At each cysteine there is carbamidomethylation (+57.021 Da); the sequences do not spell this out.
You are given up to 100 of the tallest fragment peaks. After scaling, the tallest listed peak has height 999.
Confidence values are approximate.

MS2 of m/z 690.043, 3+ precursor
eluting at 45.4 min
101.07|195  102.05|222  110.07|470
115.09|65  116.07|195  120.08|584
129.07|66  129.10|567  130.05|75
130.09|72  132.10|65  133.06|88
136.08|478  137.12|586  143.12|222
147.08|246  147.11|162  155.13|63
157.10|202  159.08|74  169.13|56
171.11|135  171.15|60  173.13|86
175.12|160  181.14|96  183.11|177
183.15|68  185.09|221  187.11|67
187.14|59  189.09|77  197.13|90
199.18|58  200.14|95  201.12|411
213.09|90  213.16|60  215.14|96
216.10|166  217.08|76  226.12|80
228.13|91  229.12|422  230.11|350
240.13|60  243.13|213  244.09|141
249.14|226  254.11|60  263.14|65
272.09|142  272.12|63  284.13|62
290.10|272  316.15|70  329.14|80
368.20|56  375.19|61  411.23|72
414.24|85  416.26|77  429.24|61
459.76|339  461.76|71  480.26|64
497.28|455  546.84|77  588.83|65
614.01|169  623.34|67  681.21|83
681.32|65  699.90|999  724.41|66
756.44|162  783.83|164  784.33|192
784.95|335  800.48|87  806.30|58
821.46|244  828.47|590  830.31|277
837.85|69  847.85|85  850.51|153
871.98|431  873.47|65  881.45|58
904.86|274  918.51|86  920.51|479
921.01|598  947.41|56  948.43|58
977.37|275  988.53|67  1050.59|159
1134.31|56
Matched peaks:
175.12  y1+
497.28  y5+
249.14  y5++
724.41  y8+
821.46  y9+
411.23  y9++
918.51  y10+
459.76  y10++
699.90  y14++
756.44  y15++
784.95  y16++
828.47  y17++
871.98  y18++
920.51  y19++
614.01  y19+++
229.12  b2+
480.26  y5-NH3+
201.12  a2+
226.12  internal-PGA
228.13  internal-GAV
254.11  internal-PSS-H2O
272.12  internal-PSS
329.14  internal-PSSG
368.20  internal-PNR
921.01  y19++ isotope
Leading candidate: IDPSSGLPNRLPPGAVPPGAR (firm, 99%)
Mods: none | Cleavages seen: 11 of 20 | Residues the ladder does not order: I1-D2, P8-L11, G14-V16, P17-A20

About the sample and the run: The sample originates from Homo sapiens. Sample details: material: cell lysate; method: SILAC, Q Exactive; silac pair: MCF-10A vs MCF-7. Fragmentation method: HCD.